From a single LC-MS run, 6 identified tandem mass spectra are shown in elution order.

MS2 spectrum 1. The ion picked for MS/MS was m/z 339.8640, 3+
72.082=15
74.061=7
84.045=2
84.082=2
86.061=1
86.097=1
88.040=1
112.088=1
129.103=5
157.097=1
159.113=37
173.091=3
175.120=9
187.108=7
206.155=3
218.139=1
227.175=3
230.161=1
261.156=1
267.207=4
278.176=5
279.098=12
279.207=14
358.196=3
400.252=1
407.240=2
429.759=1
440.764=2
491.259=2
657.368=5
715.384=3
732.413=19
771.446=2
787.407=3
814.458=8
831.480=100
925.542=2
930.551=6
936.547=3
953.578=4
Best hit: SVVGSERKR
Estimated confidence: probable
Next best: -
Error: -2.5 ppm | Intensity explained: 71% | Protein's organism: Homo sapiens
Peak assignments:
m/z 72.082: imm. V
m/z 84.045: imm. E-H2O
m/z 84.082: imm. K-NH3
m/z 112.088: imm. R-NH3
m/z 129.103: int. VG-CO
m/z 157.097: int. VG
m/z 159.113: a(2)
m/z 175.120: y(1)
m/z 187.108: b(2)
m/z 230.161: y(3)++
m/z 407.240: y(7)-H2O++
m/z 732.413: y(6)
m/z 814.458: y(7)-NH3
m/z 831.480: y(7)
m/z 930.551: y(8)

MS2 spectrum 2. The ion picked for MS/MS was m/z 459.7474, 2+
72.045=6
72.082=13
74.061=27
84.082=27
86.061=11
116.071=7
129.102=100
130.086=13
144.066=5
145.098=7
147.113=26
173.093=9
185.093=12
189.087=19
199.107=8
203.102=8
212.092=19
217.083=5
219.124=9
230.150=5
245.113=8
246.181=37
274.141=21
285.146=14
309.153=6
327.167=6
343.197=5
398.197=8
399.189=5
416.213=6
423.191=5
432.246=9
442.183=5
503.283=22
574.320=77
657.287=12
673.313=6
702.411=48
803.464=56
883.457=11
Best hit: DTKAAGEVK
Estimated confidence: secure
Next best: -
Error: -1.7 ppm | Intensity explained: 73% | Protein's organism: Homo sapiens
Peak assignments:
m/z 72.082: imm. V
m/z 74.061: imm. T
m/z 84.082: imm. K-NH3
m/z 129.102: y(1)-H2O
m/z 130.086: y(1)-NH3
m/z 147.113: y(1)
m/z 189.087: a(2)
m/z 217.083: b(2)
m/z 230.150: int. TK
m/z 246.181: y(2)
m/z 327.167: b(3)-H2O
m/z 343.197: y(7)-NH3++
m/z 399.189: b(4)-NH3
m/z 416.213: b(4)
m/z 432.246: y(4)
m/z 503.283: y(5)
m/z 574.320: y(6)
m/z 673.313: b(7)
m/z 702.411: y(7)
m/z 803.464: y(8)

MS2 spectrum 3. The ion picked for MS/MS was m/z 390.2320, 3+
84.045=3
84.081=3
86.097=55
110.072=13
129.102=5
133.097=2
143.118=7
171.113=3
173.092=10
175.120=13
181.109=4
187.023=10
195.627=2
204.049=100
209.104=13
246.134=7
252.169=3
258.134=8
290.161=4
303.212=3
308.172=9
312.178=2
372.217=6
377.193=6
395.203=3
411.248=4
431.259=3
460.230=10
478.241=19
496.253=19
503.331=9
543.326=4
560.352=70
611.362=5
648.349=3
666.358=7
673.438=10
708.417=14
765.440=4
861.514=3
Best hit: HAVSTLGISKR
Estimated confidence: secure
Next best: -
Error: +1.5 ppm | Intensity explained: 60% | Protein's organism: Homo sapiens
Peak assignments:
m/z 84.081: imm. K-NH3
m/z 86.097: imm. L/I
m/z 110.072: imm. H
m/z 143.118: int. AV-CO
m/z 171.113: int. AV
m/z 175.120: y(1)
m/z 181.109: a(2)
m/z 195.627: y(3)++
m/z 209.104: b(2)
m/z 252.169: y(4)++
m/z 290.161: b(3)-H2O
m/z 303.212: y(2)
m/z 308.172: b(3)
m/z 377.193: b(4)-H2O
m/z 395.203: b(4)
m/z 431.259: y(8)++
m/z 478.241: b(5)-H2O
m/z 496.253: b(5)
m/z 503.331: y(4)
m/z 543.326: y(5)-NH3
m/z 560.352: y(5)
m/z 648.349: b(7)-H2O
m/z 666.358: b(7)
m/z 673.438: y(6)
m/z 861.514: y(8)

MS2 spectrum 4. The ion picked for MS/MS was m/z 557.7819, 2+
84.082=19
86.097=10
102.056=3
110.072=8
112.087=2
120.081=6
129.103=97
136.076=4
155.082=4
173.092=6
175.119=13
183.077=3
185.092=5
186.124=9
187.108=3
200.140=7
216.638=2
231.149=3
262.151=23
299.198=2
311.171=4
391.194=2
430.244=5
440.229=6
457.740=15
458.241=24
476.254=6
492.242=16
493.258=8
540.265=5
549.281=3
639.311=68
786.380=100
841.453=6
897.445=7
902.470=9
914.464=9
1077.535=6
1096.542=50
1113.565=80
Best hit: EAKFFTESR
Estimated confidence: secure
Next best: -
Error: +3.4 ppm | Intensity explained: 51% | Protein's organism: Homo sapiens
Peak assignments:
m/z 84.082: imm. K-NH3
m/z 102.056: a(1)
m/z 112.087: imm. R-NH3
m/z 120.081: imm. F
m/z 173.092: a(2)
m/z 175.119: y(1)
m/z 183.077: b(2)-H2O
m/z 200.140: int. AK
m/z 262.151: y(2)
m/z 311.171: b(3)-H2O
m/z 391.194: y(3)
m/z 457.740: y(7)++
m/z 458.241: b(4)-H2O
m/z 476.254: b(4)
m/z 492.242: y(4)
m/z 493.258: y(8)++
m/z 639.311: y(5)
m/z 786.380: y(6)
m/z 897.445: y(7)-NH3

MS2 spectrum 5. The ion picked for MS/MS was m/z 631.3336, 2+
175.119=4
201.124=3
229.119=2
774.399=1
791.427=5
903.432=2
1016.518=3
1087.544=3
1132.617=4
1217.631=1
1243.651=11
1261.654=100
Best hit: EVLETRVMER
Estimated confidence: probable
Next best: -
Error: +2.4 ppm | Intensity explained: 91% | Protein's organism: Homo sapiens
Peak assignments:
m/z 175.119: y(1)
m/z 201.124: a(2)
m/z 229.119: b(2)
m/z 774.399: y(6)-NH3
m/z 791.427: y(6)
m/z 903.432: y(7)-NH3
m/z 1016.518: y(8)-NH3
m/z 1087.544: b(9)
m/z 1132.617: y(9)
m/z 1261.654: precursor

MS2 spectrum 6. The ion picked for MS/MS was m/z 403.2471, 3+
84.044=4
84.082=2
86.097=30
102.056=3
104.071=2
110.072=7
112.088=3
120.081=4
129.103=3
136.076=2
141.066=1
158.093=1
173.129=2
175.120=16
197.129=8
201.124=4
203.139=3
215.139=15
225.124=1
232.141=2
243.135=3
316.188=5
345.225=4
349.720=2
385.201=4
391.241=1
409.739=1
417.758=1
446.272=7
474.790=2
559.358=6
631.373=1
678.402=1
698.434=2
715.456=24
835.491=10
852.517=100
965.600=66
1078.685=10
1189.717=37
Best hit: ELIHRLTIGR
Estimated confidence: secure
Next best: -
Error: -0.2 ppm | Intensity explained: 81% | Protein's organism: Homo sapiens
Peak assignments:
m/z 84.044: imm. E-H2O
m/z 86.097: imm. L/I
m/z 102.056: a(1)
m/z 110.072: imm. H
m/z 112.088: imm. R-NH3
m/z 158.093: y(1)-NH3
m/z 175.120: y(1)
m/z 215.139: a(2)
m/z 225.124: b(2)-H2O
m/z 232.141: y(2)
m/z 243.135: b(2)
m/z 316.188: b(5)-H2O++
m/z 345.225: y(3)
m/z 349.720: y(6)-NH3++
m/z 417.758: y(7)-H2O++
m/z 446.272: y(4)
m/z 474.790: y(8)-NH3++
m/z 559.358: y(5)
m/z 631.373: b(5)-H2O
m/z 698.434: y(6)-NH3
m/z 715.456: y(6)
m/z 835.491: y(7)-NH3
m/z 852.517: y(7)
m/z 965.600: y(8)
m/z 1078.685: y(9)

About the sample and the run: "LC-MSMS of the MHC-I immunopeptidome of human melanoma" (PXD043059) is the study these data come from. The specimen is from Homo sapiens. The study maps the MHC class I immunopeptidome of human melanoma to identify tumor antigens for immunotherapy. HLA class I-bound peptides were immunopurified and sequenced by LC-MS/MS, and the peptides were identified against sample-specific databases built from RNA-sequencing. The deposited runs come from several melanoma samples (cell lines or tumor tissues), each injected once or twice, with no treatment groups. Experimental condition: extract: MHC class I immunoprecipitated peptides. The peptides were not produced by a protease digestion step. Acquisition instrument: orbitrap.